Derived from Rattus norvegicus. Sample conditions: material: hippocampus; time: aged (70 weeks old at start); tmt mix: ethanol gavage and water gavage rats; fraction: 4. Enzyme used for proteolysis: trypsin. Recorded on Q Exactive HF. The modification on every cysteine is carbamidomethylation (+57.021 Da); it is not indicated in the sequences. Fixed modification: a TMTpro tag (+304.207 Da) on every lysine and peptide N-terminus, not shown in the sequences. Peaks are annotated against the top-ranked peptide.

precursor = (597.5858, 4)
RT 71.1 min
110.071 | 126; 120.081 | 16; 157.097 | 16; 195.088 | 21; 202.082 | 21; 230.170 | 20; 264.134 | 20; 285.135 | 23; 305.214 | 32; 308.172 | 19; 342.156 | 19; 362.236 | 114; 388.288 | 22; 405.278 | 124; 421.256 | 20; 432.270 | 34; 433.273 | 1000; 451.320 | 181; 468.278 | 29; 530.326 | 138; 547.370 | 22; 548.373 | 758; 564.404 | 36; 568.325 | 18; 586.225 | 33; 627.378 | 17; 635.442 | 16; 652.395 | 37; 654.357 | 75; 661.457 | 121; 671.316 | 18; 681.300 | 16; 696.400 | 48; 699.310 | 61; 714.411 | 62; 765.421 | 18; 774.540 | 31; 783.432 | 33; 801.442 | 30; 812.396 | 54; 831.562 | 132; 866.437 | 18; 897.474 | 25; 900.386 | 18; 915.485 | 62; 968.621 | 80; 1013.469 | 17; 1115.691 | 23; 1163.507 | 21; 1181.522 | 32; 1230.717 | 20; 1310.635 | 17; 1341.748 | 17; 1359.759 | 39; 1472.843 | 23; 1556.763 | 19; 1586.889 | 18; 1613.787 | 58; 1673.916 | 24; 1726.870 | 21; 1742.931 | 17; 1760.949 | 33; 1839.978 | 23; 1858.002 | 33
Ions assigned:
451.32: y1 +K
548.37: y2 +P
661.46: y3 +L
774.54: y4 +L
831.56: y5 +G
968.62: y6 +H
1115.69: y7 +F
1230.72: y8 +D
1359.76: y9 +E
1472.84: y10 +I
1586.89: y11 +N
1673.92: y12 +S
1760.95: y13 +S
1858.00: y14 +P
362.24: b1 +G
433.27: b2 +A
530.33: b3 +P
627.38: b4 +P
714.41: b5 +S
801.44: b6 +S
915.49: b7 +N
1556.76: b12
1613.79: b13 +G
1726.87: b14 +L
1341.75: y9-H2O
1742.93: y13-H2O
696.40: b5-H2O
783.43: b6-H2O
897.47: b7-H2O
405.28: a2
195.09: int HG
202.08: int SN
285.14: int FH
308.17: int HGL
342.16: int FHG
421.26: int HGLL
110.07: imm H
120.08: imm F
305.21: cleaved tag
Potential peptides:
* GAPPSSNIEDFHGLLPK (99%)
Formula: C96[13C]14H173N23[15N]4O31
Precursor mass error: -0.0 ppm
Intensity explained: 84%
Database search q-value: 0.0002
Order taken from the database: none